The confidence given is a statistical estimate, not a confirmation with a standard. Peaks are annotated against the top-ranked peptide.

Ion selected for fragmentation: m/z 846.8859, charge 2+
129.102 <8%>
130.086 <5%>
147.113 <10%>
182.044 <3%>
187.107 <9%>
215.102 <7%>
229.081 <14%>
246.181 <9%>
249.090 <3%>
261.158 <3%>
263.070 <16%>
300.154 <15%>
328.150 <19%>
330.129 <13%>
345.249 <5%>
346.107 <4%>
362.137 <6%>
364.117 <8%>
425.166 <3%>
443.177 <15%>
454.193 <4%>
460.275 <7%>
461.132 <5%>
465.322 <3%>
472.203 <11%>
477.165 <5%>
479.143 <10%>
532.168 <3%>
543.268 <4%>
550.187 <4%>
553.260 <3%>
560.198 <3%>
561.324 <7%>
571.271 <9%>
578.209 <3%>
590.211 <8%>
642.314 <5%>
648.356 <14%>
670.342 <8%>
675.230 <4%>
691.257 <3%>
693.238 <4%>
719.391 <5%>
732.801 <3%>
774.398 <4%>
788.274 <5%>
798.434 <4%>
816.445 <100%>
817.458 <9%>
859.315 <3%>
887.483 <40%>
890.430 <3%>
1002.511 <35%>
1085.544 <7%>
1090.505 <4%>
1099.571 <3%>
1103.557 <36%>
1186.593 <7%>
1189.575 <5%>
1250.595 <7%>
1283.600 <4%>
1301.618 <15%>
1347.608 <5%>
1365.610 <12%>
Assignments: 147.113 y1 | 246.181 y2 | 345.249 y3 | 460.275 y4 | 561.324 y5 | 648.356 y6 | 719.391 y7 | 816.445 y8 | 887.483 y9 | 1002.511 y10 | 1103.557 y11 | 1250.595 y12 | 1365.610 y13 | 229.081 b2 | 328.150 b3 | 443.177 b4 | 590.211 b5 | 691.257 b6 | 129.102 y1-H2O | 130.086 y1-NH3 | 798.434 y8-H2O | 1085.544 y11-H2O | 1186.593 y12-CH4SO | 1301.618 y13-CH4SO | 1347.608 y13-H2O | 425.166 b4-H2O | 788.274 b7-H2O | 859.315 b8-H2O | 300.154 a3 | 187.107 int DV-CO | 215.102 int DV | 249.090 int M[Oxidation]T | 263.070 int DM[Oxidation] | 330.129 int DVD | 346.107 int DM[Oxidation]T-H2O | 362.137 int VDM[Oxidation] | 364.117 int DM[Oxidation]T | 472.203 int PASTD | 477.165 int DVDM[Oxidation] | 479.143 int DM[Oxidation]TD | 571.271 int PASTDV
Putative IDs:
#1 [Acetyl]-ADVDM[Oxidation]TDAPASTDVVK (near certain)
Mods: acetylation on the N-terminus and oxidation on M5
Molecular formula: C69H113N17O30S
Precursor mass error: +0.7 ppm
Protein match: RING-type domain-containing protein (SMACR_07095, A0A8S8ZRB0)
Location: 2-17
Residues the ladder does not order: A1-D2

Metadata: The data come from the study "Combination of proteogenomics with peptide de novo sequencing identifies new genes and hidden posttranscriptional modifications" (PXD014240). Organism: Sordaria macrospora. Sample details: strain: R19027 (wild type); genotype: wild type; genome: PRJNA391581; material: mycelium; time: 7 days; medium: BMM liquid medium; method: trypsin digestion, pH 8. Protease used: trypsin.